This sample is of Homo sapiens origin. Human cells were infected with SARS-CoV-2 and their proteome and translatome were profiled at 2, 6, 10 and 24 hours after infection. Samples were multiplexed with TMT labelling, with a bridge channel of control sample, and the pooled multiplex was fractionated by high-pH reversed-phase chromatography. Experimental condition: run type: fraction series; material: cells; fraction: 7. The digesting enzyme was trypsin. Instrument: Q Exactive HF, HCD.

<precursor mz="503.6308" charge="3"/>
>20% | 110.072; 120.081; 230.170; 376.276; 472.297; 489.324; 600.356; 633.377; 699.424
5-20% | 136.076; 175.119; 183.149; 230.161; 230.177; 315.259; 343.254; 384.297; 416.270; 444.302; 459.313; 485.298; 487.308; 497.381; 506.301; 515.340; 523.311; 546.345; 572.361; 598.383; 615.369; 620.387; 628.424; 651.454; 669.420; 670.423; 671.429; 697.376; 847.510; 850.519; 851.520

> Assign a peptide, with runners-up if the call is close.
[TMT6plex]-LEQVLSSM[Oxidation]K[TMT6plex]
Certainty: 99%

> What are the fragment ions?
- b3, 600.36
- tag ion, 230.17
- y1, 376.28
- b2, 472.30
- y4-CH4SO, 633.38
- b4, 699.42
- y3-CH4SO, 546.35
- b1, 343.25
- a3, 572.36
- y2-CH4SO, 459.31
- a4, 671.43
- y4, 697.38
- a1, 315.26
- a2, 444.30
- y2, 523.31

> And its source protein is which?
Isocitrate dehydrogenase [NAD] subunit beta, mitochondrial (IDH3B, O43837), residues 97 to 105.

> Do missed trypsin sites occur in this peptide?
There are none.

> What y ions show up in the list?
y1, y2 and y4.